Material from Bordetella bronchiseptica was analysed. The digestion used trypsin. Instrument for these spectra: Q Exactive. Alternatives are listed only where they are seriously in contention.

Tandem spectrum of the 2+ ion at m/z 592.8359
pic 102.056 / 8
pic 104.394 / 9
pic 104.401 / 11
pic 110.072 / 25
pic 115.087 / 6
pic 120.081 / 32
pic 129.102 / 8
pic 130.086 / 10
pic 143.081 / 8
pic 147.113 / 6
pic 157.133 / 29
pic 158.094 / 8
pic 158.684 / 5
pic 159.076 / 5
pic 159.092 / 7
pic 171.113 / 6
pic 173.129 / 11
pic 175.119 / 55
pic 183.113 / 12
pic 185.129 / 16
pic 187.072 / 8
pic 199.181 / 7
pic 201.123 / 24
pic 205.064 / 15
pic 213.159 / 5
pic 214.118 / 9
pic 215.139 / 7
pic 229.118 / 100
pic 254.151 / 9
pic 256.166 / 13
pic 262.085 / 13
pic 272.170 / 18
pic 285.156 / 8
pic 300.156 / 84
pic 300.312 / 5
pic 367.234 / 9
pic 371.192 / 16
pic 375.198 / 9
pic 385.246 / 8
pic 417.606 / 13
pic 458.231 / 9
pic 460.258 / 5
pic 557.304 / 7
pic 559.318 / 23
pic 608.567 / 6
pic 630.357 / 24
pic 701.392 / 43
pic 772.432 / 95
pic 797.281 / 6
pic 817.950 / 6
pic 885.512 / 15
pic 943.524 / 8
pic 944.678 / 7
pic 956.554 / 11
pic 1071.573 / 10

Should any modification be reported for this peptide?
No, nothing to report.

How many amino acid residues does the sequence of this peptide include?
The peptide is 12 residues long.

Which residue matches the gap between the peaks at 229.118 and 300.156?
The gap comes to 71.038. The residue that fits is alanine (A), residue mass 71.037.

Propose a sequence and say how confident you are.
IDAIAAAALAER (prob. 99%)

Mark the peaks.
{"E immonium": 102.06, "int AA-CO": 115.09, "int AA": 143.08, "int AI-CO": 157.13, "y1-NH3": 158.09, "int DA-CO": 159.08, "y1": 175.12, "int AI": 185.13, "int DA": 187.07, "a2": 201.12, "int AAA": 214.12, "b2": 229.12, "int AIA": 256.17, "int AAAA": 285.16, "b3": 300.16, "int DAIA": 371.19, "y3": 375.20, "y5": 559.32, "y6": 630.36, "y7": 701.39, "y8": 772.43, "y9": 885.51, "y10": 956.55, "y11": 1071.57}

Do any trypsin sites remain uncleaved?
Zero missed sites.

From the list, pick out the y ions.
y1, y3, y5, y6, y7, y8, y9, y10 and y11.

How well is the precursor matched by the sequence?
The theoretical value, m/z 592.8353, yields a relative error of +1.0 ppm.